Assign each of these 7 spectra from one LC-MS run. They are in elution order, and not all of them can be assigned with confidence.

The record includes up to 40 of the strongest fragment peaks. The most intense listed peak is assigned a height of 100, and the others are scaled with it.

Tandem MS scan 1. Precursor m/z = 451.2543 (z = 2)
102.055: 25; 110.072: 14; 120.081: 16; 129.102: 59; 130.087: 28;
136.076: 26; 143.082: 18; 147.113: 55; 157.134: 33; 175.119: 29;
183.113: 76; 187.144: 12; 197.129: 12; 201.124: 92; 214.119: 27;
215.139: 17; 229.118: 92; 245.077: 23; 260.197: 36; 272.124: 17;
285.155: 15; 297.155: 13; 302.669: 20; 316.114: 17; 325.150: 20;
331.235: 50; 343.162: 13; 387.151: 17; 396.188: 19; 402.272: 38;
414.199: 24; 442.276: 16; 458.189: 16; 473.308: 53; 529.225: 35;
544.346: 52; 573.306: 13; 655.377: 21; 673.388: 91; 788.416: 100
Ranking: unknown
Observed mass: 900.494 Da

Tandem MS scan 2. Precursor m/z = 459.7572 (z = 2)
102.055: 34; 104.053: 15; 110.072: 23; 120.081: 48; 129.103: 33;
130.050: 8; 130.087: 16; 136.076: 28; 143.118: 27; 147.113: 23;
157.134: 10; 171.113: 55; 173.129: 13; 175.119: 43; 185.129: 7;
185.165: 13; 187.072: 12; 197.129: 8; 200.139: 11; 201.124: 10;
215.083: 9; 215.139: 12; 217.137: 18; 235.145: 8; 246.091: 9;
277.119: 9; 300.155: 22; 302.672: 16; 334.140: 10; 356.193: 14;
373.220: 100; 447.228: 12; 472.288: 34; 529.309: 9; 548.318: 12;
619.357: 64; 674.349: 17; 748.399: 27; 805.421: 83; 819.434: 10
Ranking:
1. LGEFVPTR, 0.90
Formula: C42H67N11O12; Calculated monoisotopic mass: 917.4971 Da; Explained intensity: 65%; Observed mass: 917.500 Da; Residues the ladder does not order: P6-T7
What each peak is: 373.220 (y_3), 805.421 (y_7), 619.357 (y_5), 171.113 (b_2), 120.081 (Imm-F), 175.119 (y_1), 102.055 (Imm-E), 472.288 (y_4), 143.118 (a_2), 748.399 (y_6), 300.155 (b_3), 356.193 (y_3-NH3), 187.072 (internal GE), 447.228 (b_4), 334.140 (internal GEF), 277.119 (internal EF), 197.129 (internal VP)

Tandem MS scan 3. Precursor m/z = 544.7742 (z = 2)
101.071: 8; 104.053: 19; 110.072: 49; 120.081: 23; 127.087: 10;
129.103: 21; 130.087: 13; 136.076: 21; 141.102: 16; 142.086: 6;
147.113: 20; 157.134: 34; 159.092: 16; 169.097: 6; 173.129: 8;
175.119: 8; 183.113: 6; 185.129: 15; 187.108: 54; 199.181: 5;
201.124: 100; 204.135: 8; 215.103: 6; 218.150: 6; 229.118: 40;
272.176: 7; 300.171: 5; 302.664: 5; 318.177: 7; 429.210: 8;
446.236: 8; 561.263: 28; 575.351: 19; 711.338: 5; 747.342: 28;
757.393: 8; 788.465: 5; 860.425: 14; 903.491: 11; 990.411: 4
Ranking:
1. DILWDQNGK, 0.99
Formula: C48H73N13O16; Calculated monoisotopic mass: 1087.5298 Da; Explained intensity: 56%; Observed mass: 1087.534 Da; Residues the ladder does not order: D1-I2
What each peak is: 201.124 (a_2), 187.108 (y_2-NH3), 229.118 (b_2), 561.263 (y_5), 747.342 (y_6), 129.103 (y_1-H2O), 147.113 (y_1), 159.092 (Imm-W), 860.425 (y_7), 130.087 (y_1-NH3), 446.236 (y_4), 204.135 (y_2), 429.210 (y_4-NH3), 101.071 (Imm-Q), 272.176 (internal LW-CO), 318.177 (y_3), 300.171 (internal LW)

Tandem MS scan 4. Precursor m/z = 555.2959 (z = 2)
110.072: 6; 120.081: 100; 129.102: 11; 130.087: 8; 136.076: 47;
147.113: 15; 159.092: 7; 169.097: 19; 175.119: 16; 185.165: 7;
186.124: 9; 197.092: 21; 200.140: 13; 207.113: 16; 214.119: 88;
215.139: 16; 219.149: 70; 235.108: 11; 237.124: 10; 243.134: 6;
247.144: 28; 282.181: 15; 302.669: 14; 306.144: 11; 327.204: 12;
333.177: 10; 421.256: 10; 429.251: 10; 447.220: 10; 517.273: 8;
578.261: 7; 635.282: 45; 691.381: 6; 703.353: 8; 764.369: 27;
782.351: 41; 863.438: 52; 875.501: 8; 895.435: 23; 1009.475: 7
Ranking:
1. FVVNNDFVR, 0.60
Observed mass: 1108.577 Da
What each peak is: 120.081 (Imm-F), 219.149 (a_2), 863.438 (y_7), 247.144 (b_2), 764.369 (y_6), 175.119 (y_1), 421.256 (y_3)
Likely also present: VNLFGMNGEK (2+), giving 147.113 (y_1), 214.119 (b_2), 327.204 (b_3), 333.177 (y_3), 447.220 (y_4), 578.261 (y_5), 635.282 (y_6), 782.351 (y_7), 895.435 (y_8), 1009.475 (y_9)

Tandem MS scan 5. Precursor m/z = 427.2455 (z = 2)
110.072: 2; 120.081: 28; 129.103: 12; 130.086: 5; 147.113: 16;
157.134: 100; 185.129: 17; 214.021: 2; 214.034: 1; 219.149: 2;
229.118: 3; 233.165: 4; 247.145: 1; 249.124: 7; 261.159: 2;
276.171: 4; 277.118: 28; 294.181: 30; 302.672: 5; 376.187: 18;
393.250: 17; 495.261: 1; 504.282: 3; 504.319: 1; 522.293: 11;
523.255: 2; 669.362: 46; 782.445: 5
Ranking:
1. AIFEVFK, 0.50
2. ALFEVFK, 0.50
The sequence fits with Ile and with Leu.
Observed mass: 852.476 Da
What each peak is under the best match: 157.134 (a_2), 669.362 (y_5), 294.181 (y_2), 277.118 (internal FE), 120.081 (Imm-F), 376.187 (internal FEV), 185.129 (b_2), 393.250 (y_3), 147.113 (y_1), 129.103 (y_1-H2O), 522.293 (y_4), 249.124 (internal FE-CO), 130.086 (y_1-NH3), 782.445 (y_6), 276.171 (y_2-H2O), 233.165 (internal IF-CO), 504.282 (y_4-H2O), 229.118 (internal EV), 219.149 (internal VF-CO), 261.159 (internal IF), 523.255 (internal FEVF), 247.145 (internal VF)

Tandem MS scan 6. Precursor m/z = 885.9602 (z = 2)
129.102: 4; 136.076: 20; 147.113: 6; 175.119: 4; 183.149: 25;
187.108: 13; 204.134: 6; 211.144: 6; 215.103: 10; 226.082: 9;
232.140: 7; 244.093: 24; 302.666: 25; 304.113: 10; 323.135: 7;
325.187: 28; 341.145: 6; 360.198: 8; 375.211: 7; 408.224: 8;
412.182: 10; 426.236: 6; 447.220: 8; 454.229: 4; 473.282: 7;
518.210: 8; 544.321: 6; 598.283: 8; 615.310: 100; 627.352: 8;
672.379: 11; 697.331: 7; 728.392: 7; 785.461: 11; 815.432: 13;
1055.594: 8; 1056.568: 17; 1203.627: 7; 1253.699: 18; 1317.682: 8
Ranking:
1. DVSDTPTGNVIQALQGR, 0.90
Formula: C73H123N23O28; Calculated monoisotopic mass: 1769.8908 Da; Explained intensity: 25%; Observed mass: 1769.906 Da; Residues the ladder does not order: D1-V2, S3-T5, P6-T7, G8-V10
What each peak is: 1253.699 (y_12), 187.108 (a_2), 672.379 (y_6), 785.461 (y_7), 215.103 (b_2), 304.113 (internal SDT), 360.198 (y_3), 1055.594 (y_10), 627.352 (y_12 2+), 518.210 (b_5), 473.282 (y_4), 232.140 (y_2), 544.321 (y_5), 175.119 (y_1)

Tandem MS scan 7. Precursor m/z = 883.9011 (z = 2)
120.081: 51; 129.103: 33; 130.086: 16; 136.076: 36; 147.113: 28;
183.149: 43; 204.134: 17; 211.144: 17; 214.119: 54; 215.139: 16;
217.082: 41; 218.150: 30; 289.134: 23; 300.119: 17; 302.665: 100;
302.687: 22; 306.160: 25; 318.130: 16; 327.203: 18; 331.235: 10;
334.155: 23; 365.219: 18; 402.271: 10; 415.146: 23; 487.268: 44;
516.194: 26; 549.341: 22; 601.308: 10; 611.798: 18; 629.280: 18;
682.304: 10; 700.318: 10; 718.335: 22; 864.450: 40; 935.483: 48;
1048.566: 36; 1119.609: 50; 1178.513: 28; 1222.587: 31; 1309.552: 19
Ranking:
1. GGVIMMGEDFENPWGK, 0.98
Formula: C78H115N19O24S2; Calculated monoisotopic mass: 1765.7804 Da; Explained intensity: 28%; Observed mass: 1765.788 Da; Residues the ladder does not order: G1-V3, G7-E11, P13-W14
What each peak is: 214.119 (b_3), 120.081 (Imm-F), 487.268 (y_4), 129.103 (y_1-H2O), 1178.513 (y_10), 147.113 (y_1), 1309.552 (y_11), 327.203 (b_4), 204.134 (y_2), 130.086 (y_1-NH3), 601.308 (y_5)

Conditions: Experimental condition: organism: mouse gut metagenome; material: faeces. Proteolysis: trypsin. Instrument and fragmentation method: Q Exactive HF, HCD.